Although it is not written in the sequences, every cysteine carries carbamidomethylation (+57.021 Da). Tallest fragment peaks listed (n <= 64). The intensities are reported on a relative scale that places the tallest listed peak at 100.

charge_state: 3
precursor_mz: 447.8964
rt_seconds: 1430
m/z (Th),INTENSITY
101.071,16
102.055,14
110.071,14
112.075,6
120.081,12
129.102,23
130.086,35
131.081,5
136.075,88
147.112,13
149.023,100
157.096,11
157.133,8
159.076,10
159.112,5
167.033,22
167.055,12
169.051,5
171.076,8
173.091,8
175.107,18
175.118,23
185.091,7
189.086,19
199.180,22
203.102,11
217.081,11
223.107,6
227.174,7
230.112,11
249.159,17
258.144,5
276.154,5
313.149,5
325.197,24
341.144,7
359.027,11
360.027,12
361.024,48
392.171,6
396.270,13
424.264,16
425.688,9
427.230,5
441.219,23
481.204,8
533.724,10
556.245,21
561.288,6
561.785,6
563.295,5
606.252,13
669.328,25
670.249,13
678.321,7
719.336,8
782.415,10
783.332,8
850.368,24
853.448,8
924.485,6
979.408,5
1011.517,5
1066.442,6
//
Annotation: 175.118 is y1 +R | 441.219 is y3 +HE | 556.245 is y4 +D | 669.328 is y5 +I | 782.415 is y6 +I | 853.448 is y7 +A | 427.230 is y7^2 | 924.485 is y8 +A | 1011.517 is y9 +S | 203.102 is b2 +TT | 561.288 is y10-H2O^2 | 185.091 is b2-H2O | 313.149 is b3-H2O | 175.107 is a2 | 230.112 is SAA internal | 101.071 is Imm-Q | 102.055 is Imm-E | 110.071 is Imm-H | 561.785 is y10-H2O^2 iso1
Best hit: TTQSAAIIDHER, probability 99%
Molecular formula: C55H92N18O21; Error: -0.8 ppm; Protein: Serine/threonine-protein kinase MRCK alpha (CDC42BPA, A0A671WHU1); Protein positions: 1255-1266; Measured neutral mass: 1340.667 Da; Residues the ladder does not order: H10-E11

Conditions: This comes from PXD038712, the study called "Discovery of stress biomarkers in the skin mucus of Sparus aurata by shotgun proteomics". Source organism: Sparus aurata. The sample: material: skin mucus; treatment: hypoxia. Cleaved with trypsin. Instrument used: Q Exactive.